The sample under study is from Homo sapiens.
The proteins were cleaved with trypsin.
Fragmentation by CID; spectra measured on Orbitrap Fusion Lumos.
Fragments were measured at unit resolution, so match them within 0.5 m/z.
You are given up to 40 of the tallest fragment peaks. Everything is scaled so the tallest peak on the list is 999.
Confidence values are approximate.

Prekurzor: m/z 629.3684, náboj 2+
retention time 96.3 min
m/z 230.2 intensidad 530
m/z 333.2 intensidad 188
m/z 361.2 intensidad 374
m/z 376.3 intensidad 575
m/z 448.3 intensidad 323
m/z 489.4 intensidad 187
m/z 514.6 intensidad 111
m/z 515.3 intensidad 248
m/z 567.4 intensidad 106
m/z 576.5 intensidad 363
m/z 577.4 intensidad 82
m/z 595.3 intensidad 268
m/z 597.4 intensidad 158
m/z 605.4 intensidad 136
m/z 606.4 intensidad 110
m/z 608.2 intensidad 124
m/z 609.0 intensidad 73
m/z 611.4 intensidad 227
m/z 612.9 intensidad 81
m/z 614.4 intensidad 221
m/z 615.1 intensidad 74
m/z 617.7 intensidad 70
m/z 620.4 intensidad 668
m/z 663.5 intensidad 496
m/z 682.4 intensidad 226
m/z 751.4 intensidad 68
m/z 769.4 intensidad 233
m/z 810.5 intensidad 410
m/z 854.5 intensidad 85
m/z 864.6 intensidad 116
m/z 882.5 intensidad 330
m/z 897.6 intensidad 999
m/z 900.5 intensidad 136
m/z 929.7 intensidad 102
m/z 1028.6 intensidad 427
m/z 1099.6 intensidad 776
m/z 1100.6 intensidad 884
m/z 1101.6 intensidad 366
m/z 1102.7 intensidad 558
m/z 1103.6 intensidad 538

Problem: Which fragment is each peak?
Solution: 333.2 (a1+), 361.2 (b1+), 376.3 (y1+), 448.3 (b2+), 489.4 (y2+), 567.4 (a3+), 576.5 (y3+), 595.3 (b3+), 620.4 (parent-H2O++), 663.5 (y4+), 682.4 (b4+), 751.4 (b5-H2O+), 769.4 (b5+), 810.5 (y5+), 854.5 (a6+), 864.6 (b6-H2O+), 882.5 (b6+), 897.6 (y6+)

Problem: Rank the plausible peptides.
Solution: [+229.1629]-MSFSSLK[+229.1629]
Confidence: very strong
Next best: n/a